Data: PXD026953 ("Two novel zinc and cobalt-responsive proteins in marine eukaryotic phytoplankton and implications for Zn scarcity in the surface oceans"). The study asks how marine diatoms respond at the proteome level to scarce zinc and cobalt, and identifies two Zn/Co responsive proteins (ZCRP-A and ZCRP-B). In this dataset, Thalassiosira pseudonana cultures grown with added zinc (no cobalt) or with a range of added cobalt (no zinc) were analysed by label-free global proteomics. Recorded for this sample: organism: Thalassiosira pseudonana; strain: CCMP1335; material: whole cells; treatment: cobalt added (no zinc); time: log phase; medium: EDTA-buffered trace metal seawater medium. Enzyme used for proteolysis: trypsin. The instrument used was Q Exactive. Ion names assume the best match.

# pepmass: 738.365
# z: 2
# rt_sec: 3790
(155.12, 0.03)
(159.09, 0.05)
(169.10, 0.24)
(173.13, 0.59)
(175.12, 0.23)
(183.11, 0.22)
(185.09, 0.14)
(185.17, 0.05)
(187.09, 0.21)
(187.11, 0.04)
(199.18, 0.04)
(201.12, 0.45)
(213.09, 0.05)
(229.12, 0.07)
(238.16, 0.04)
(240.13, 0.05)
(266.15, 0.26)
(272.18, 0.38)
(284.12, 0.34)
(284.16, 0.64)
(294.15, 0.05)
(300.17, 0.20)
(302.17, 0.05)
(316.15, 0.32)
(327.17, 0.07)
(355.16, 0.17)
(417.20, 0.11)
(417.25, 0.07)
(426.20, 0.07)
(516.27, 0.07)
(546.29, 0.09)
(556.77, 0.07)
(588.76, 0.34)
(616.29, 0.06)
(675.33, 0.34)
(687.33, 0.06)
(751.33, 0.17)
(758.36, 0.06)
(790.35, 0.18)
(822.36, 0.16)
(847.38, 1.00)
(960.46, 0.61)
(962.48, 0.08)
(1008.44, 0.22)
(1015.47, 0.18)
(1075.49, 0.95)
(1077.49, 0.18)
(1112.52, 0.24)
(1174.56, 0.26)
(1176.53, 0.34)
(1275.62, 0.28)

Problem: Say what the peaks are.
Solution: 175.12 y1 +R; 417.25 y3 +IE; 546.29 y4 +E; 675.33 y5 +E; 790.35 y6 +D; 847.38 y7 +G; 960.46 y8 +I; 1075.49 y9 +D; 1174.56 y10 +V; 1275.62 y11 +T; 201.12 b2 +VT; 302.17 b3 +T; 516.27 b5 +VD; 183.11 b2-H2O; 284.16 b3-H2O; 173.13 a2; 229.12 internal DI; 316.15 internal TVD; 417.20 internal TTVD

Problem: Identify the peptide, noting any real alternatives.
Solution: VTTVDIGDEEIER, probability 99%
Probable second peptide in the scan: LWPADAAAQEEM(ox)K, 2+, precursor 738.34. Ions: 294.15 y2; 300.17 b2; 751.33 y6; 822.36 y7; 1008.44 y9; 1176.53 y11